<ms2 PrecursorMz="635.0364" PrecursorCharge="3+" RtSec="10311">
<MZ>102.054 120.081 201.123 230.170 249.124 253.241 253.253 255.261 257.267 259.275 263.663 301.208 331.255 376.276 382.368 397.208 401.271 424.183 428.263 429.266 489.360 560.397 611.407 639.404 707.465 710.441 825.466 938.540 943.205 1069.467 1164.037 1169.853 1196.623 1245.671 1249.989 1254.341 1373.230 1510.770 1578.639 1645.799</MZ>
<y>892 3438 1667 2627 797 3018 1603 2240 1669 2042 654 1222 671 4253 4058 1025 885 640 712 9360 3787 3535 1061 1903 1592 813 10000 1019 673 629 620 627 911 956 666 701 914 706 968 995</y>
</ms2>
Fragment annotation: 376.28 -> y1+ +K(tmt), 489.36 -> y2+ +L, 560.40 -> y3+ +A, 707.47 -> y4+ +F, 301.21 -> b1+ +(tmt)-A, 429.27 -> b2+ +Q, 639.40 -> b4+ +PL, 710.44 -> b5+ +A, 825.47 -> b6+ +D, 401.27 -> a2+, 611.41 -> a4+, 397.21 -> internal PLAD, 102.05 -> immonium E, 120.08 -> immonium F, 230.17 -> whole tag
What it could be:
1. (tmt)-AQPLADIEEFALK(tmt) (confidence 99%)
Elemental formula: C82[13C]8H145N17[15N]2O25; Error: +0.3 ppm; Intensity explained: 61%; Organism: Mytilus galloprovincialis; Precursor neutral mass: 1902.087 Da; Residues the ladder does not order: P3-L4, I7-E9

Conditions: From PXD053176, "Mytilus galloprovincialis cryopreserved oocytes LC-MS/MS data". The origin of the sample is Mytilus galloprovincialis. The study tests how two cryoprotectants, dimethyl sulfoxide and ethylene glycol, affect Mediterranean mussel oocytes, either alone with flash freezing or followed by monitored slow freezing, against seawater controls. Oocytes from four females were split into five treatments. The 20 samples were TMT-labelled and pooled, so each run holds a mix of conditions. Sample conditions: material: oocytes; multiplexed conditions: seawater control, DMSO 1.5 M, ethylene glycol 1.5 M, each cryoprotectant with flash freezing or monitored slow freezing; fraction: 4. Digest: trypsin. Tandem mass spectra were obtained on LTQ Orbitrap Elite.